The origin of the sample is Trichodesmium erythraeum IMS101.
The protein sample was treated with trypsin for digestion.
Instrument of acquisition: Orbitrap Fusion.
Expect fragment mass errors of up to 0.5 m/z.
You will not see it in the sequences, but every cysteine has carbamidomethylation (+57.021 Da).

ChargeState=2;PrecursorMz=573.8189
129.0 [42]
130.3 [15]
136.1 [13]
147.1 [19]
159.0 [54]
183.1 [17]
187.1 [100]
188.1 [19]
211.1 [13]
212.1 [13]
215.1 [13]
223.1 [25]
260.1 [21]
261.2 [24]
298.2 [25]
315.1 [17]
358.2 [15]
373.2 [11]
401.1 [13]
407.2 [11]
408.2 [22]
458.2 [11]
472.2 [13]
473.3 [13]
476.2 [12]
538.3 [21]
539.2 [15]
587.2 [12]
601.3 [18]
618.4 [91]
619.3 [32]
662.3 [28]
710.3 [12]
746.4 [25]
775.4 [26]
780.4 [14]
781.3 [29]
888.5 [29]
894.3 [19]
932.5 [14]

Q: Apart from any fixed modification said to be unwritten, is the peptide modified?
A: No modification to report.

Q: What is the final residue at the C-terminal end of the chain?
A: K, lysine.

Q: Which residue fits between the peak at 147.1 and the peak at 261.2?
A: Between the peaks lies a gap of 114.1, matching asparagine (N), for which the residue mass is 114.0.

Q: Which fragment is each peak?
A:
* 147.1 = y1
* 261.2 = y2
* 408.2 = y3
* 618.4 = y5
* 746.4 = y6
* 932.5 = y7
* 215.1 = b2
* 401.1 = b3
* 129.0 = y1-H2O
* 601.3 = y5-NH3
* 187.1 = a2
* 373.2 = a3
* 159.0 = W immonium
* 619.3 = y5 13C

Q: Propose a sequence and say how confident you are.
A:
1. DVWKPLFNK (prob. 0.99)

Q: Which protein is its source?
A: Lipase, class 3 (Tery_1685, Q114W8), residues 119 to 127.